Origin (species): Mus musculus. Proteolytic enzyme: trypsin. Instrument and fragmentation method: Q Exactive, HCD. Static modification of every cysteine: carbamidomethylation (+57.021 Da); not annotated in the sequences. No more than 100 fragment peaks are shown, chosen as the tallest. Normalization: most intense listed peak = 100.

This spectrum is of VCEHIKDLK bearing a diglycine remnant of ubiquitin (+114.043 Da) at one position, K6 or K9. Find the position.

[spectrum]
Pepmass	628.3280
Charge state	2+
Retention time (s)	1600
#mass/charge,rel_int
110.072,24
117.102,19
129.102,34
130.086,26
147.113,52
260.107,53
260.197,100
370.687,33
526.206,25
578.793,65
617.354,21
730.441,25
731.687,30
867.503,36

The assignment to K6 agrees with y1 at 147.113 and y2 at 260.197, while the assignment to K9 does not. The modification lies on K6, hence VCEHIK[GG]DLK.

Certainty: secure, 99%
Labelled peaks:
m/z 110.072: imm. H
m/z 129.102: y1-H2O
m/z 130.086: y1-NH3
m/z 147.113: y1
m/z 260.107: b2
m/z 260.197: y2
m/z 526.206: b4
m/z 578.793: y8^2
m/z 617.354: y4
m/z 730.441: y5
m/z 867.503: y6